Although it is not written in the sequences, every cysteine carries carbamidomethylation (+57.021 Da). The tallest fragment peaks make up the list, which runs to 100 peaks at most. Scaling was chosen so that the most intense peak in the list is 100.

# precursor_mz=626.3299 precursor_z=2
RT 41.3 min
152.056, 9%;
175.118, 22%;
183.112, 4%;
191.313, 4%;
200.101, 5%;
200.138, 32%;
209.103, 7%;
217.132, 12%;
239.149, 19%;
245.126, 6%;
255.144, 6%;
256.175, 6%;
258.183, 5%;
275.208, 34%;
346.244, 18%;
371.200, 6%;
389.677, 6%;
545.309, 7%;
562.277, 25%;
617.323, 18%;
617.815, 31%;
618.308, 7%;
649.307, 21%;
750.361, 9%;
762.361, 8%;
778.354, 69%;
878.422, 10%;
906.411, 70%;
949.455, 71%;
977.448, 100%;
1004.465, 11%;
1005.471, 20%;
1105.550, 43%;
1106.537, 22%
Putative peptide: VRDMFEQAKK
Estimated probability: 0.99
Close rivals: none
Modifications: none | Formula: C54H90N16O16S | Precursor error: +0.9 ppm | Intensity explained: 77% | Bond coverage: 7 of 9 | Precursor neutral mass: 1250.645 Da
Matched peaks:
977.448: b8
949.455: a8
906.411: b7
778.354: b6
1105.550: b9
275.208: y2
200.138: AK internal
617.815: precursor-NH3(2+)
649.307: b5
239.149: b2-NH3
346.244: y3
617.323: precursor-H2O(2+)
878.422: a7
750.361: a6
371.200: b3
389.677: b6(2+)
256.175: b2
200.101: QA internal
258.183: y2-NH3

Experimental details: The study covers Alteromonas macleodii and Ruegeria pomeroyi DSS-3. Sample conditions: strain: DSS-3; material: cells; medium: acetate. Proteins were digested with trypsin. Spectra were acquired on Orbitrap Fusion.